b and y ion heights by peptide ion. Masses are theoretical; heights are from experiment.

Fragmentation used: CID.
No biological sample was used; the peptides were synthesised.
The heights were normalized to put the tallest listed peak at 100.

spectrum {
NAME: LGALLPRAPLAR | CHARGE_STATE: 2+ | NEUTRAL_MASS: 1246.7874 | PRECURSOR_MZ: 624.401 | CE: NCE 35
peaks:
175.119 : 3 (y1)
242.150 : 68 (b3)
355.234 : 68 (b4)
390.746 : 19 (y7++)
396.758 : 6 (b8++)
447.288 : 13 (y8++)
456.293 : 26 (y4)
468.318 : 16 (b5)
503.830 : 13 (y9++)
527.330 : 42 (y5)
537.345 : 3 (b11++)
539.348 : 10 (y10++)
567.859 : 6 (y11++)
721.472 : 39 (b7)
780.484 : 29 (y7)
792.509 : 16 (b8)
889.562 : 3 (b9)
1002.646 : 16 (b10)
1073.683 : 100 (b11)
}

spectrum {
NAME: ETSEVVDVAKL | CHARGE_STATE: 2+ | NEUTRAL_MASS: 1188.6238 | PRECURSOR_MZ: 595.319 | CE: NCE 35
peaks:
231.098 : 8 (b2)
260.197 : 40 (y2)
318.130 : 6 (b3)
331.234 : 39 (y3)
372.237 : 4 (y7++)
430.302 : 39 (y4)
436.758 : 6 (y8++)
447.172 : 10 (b4)
480.274 : 40 (y9++)
529.772 : 98 (b10++)
530.798 : 82 (y10++)
545.329 : 89 (y5)
546.241 : 48 (b5)
644.398 : 100 (y6)
645.309 : 45 (b6)
743.466 : 37 (y7)
760.336 : 4 (b7)
859.404 : 17 (b8)
872.509 : 8 (y8)
930.441 : 43 (b9)
959.541 : 25 (y9)
1058.536 : 16 (b10)
1060.589 : 2 (y10)
}

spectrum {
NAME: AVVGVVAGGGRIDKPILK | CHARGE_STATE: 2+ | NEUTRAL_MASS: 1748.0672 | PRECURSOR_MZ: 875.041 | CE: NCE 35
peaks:
260.197 : 1 (y2)
327.203 : 8 (b4)
373.281 : 1 (y3)
426.271 : 9 (b5)
470.334 : 24 (y4)
525.340 : 4 (b6)
596.377 : 3 (b7)
598.429 : 41 (y5)
612.875 : 3 (y12++)
653.398 : 3 (b8)
662.409 : 5 (y13++)
688.904 : 3 (b15++)
710.420 : 1 (b9)
711.943 : 2 (y14++)
713.456 : 4 (y6)
740.454 : 7 (y15++)
745.446 : 3 (b16++)
767.441 : 1 (b10)
789.988 : 13 (y16++)
801.988 : 8 (b17++)
826.540 : 4 (y7)
839.522 : 3 (y17++)
923.542 : 8 (b11)
982.641 : 1 (y8)
1036.626 : 7 (b12)
1039.662 : 2 (y9)
1096.684 : 7 (y10)
1151.653 : 100 (b13)
1153.705 : 21 (y11)
1224.742 : 16 (y12)
1279.748 : 46 (b14)
1323.811 : 12 (y13)
1479.901 : 3 (y15)
1489.885 : 5 (b16)
1602.969 : 1 (b17)
}

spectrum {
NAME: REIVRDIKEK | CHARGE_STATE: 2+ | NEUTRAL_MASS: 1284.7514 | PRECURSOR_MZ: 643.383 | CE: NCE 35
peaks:
276.155 : 5 (y2)
286.151 : 3 (b2)
327.706 : 2 (b5++)
385.219 : 34 (b6++)
399.235 : 2 (b3)
441.761 : 1 (b7++)
498.303 : 8 (b4)
505.809 : 100 (b8++)
517.334 : 43 (y4)
565.332 : 2 (y9++)
570.330 : 82 (b9++)
632.361 : 9 (y5)
654.405 : 4 (b5)
769.432 : 28 (b6)
788.462 : 1 (y6)
882.516 : 2 (b7)
887.531 : 2 (y7)
1000.615 : 4 (y8)
1010.611 : 1 (b8)
1129.658 : 3 (y9)
}

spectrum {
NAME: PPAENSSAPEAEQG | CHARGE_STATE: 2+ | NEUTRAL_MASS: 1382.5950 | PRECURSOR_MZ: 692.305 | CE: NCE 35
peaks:
204.098 : 2 (y2)
333.140 : 2 (y3)
395.193 : 1 (b4)
404.178 : 3 (y4)
509.235 : 2 (b5)
596.267 : 3 (b6)
630.273 : 70 (y6)
683.299 : 6 (b7)
701.310 : 4 (y7)
754.337 : 100 (b8)
788.342 : 2 (y8)
875.374 : 1 (y9)
980.432 : 13 (b10)
1051.469 : 21 (b11)
1180.512 : 24 (b12)
}

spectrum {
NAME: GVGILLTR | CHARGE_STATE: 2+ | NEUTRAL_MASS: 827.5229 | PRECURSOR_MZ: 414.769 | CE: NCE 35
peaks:
157.097 : 17 (b2)
175.119 : 13 (y1)
214.119 : 7 (b3)
251.671 : 1 (y4++)
276.167 : 18 (y2)
308.213 : 5 (y5++)
327.203 : 56 (b4)
336.724 : 17 (y6++)
386.258 : 70 (y7++)
389.251 : 42 (y3)
440.287 : 31 (b5)
502.335 : 100 (y4)
553.371 : 14 (b6)
615.419 : 6 (y5)
654.419 : 5 (b7)
672.440 : 73 (y6)
}

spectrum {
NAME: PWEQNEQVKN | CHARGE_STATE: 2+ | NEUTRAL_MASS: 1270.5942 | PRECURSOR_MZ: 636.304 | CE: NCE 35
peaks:
261.156 : 29 (y2)
284.139 : 32 (b2)
360.224 : 10 (y3)
413.182 : 24 (b3)
430.217 : 5 (y7++)
488.283 : 12 (y4)
541.241 : 25 (b4)
570.278 : 15 (b9++)
587.778 : 32 (y9++)
617.325 : 8 (y5)
655.283 : 7 (b5)
731.368 : 15 (y6)
784.326 : 20 (b6)
859.427 : 25 (y7)
912.385 : 31 (b7)
988.469 : 71 (y8)
1011.453 : 100 (b8)
1139.548 : 12 (b9)
1174.549 : 12 (y9)
}

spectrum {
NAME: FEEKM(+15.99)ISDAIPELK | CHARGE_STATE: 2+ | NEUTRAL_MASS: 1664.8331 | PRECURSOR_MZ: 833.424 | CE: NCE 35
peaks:
260.197 : 11 (y2)
277.118 : 4 (b2)
389.239 : 3 (y3)
406.161 : 5 (b3)
486.292 : 100 (y4)
534.256 : 5 (b4)
599.376 : 11 (y5)
630.847 : 10 (y11++)
670.413 : 29 (y6)
681.291 : 8 (b5)
695.368 : 34 (y12++)
703.829 : 3 (b12++)
759.890 : 1 (y13++)
760.371 : 4 (b13++)
785.440 : 11 (y7)
794.375 : 16 (b6)
872.472 : 32 (y8)
881.407 : 4 (b7)
985.556 : 24 (y9)
996.434 : 22 (b8)
1067.471 : 8 (b9)
1132.592 : 27 (y10)
1180.555 : 78 (b10)
1260.687 : 4 (y11)
1389.729 : 3 (y12)
1406.651 : 10 (b12)
1519.735 : 4 (b13)
}

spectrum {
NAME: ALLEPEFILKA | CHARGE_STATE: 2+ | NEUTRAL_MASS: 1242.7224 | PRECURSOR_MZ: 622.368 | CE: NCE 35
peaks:
185.128 : 5 (b2)
218.150 : 11 (y2)
298.213 : 15 (b3)
331.234 : 5 (y3)
409.245 : 9 (y7++)
427.255 : 32 (b4)
444.318 : 4 (y4)
530.308 : 35 (y9++)
577.845 : 11 (b10++)
586.850 : 3 (y10++)
591.386 : 4 (y5)
653.350 : 2 (b6)
800.419 : 7 (b7)
817.482 : 100 (y7)
913.503 : 11 (b8)
946.524 : 30 (y8)
1026.587 : 33 (b9)
1059.609 : 24 (y9)
}

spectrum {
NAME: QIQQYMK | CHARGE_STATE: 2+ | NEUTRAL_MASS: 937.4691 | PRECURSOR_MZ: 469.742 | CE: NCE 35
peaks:
147.113 : 14 (y1)
242.150 : 8 (b2)
278.153 : 25 (y2)
285.141 : 6 (y4++)
349.171 : 20 (y5++)
370.208 : 7 (b3)
405.713 : 8 (y6++)
441.217 : 100 (y3)
498.267 : 3 (b4)
569.275 : 36 (y4)
661.330 : 5 (b5)
697.334 : 22 (y5)
792.371 : 12 (b6)
810.418 : 7 (y6)
}

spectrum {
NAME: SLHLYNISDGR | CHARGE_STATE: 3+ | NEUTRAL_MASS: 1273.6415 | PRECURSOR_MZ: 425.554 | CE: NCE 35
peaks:
201.123 : 2 (b2)
217.603 : 8 (y4++)
232.140 : 22 (y2)
274.145 : 7 (y5++)
331.167 : 2 (y6++)
347.167 : 29 (y3)
364.690 : 10 (b6++)
412.698 : 42 (y7++)
434.199 : 100 (y4)
451.266 : 8 (b4)
464.748 : 19 (b8++)
522.261 : 7 (b9++)
537.770 : 1 (y9++)
547.283 : 9 (y5)
614.330 : 3 (b5)
728.373 : 27 (b6)
841.457 : 5 (b7)
}

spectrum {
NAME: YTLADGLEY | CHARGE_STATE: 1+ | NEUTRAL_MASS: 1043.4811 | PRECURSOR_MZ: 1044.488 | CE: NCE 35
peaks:
311.124 : 4 (y2)
378.202 : 1 (b3)
449.239 : 5 (b4)
481.229 : 1 (y4)
564.266 : 30 (b5)
596.256 : 11 (y5)
621.288 : 7 (b6)
667.293 : 18 (y6)
734.372 : 57 (b7)
780.377 : 20 (y7)
863.415 : 100 (b8)
881.425 : 4 (y8)
}

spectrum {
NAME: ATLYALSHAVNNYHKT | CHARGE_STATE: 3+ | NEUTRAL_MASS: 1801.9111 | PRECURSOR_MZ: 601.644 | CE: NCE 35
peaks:
248.160 : 3 (y2)
286.176 : 4 (b3)
385.219 : 2 (y3)
388.688 : 2 (y6++)
429.229 : 4 (b8++)
449.239 : 3 (b4)
473.741 : 5 (y8++)
514.282 : 2 (b10++)
520.277 : 2 (b5)
542.270 : 28 (y9++)
548.283 : 2 (y4)
571.304 : 12 (b11++)
585.786 : 13 (y10++)
633.361 : 4 (b6)
642.328 : 18 (y11++)
662.326 : 2 (y5)
677.847 : 55 (y12++)
709.857 : 6 (b13++)
759.378 : 100 (y13++)
776.369 : 10 (y6)
778.386 : 8 (b14++)
815.920 : 90 (y14++)
842.434 : 4 (b15++)
857.452 : 3 (b8)
866.444 : 5 (y15++)
875.437 : 2 (y7)
928.489 : 5 (b9)
946.474 : 1 (y8)
1027.557 : 1 (b10)
1083.533 : 1 (y9)
}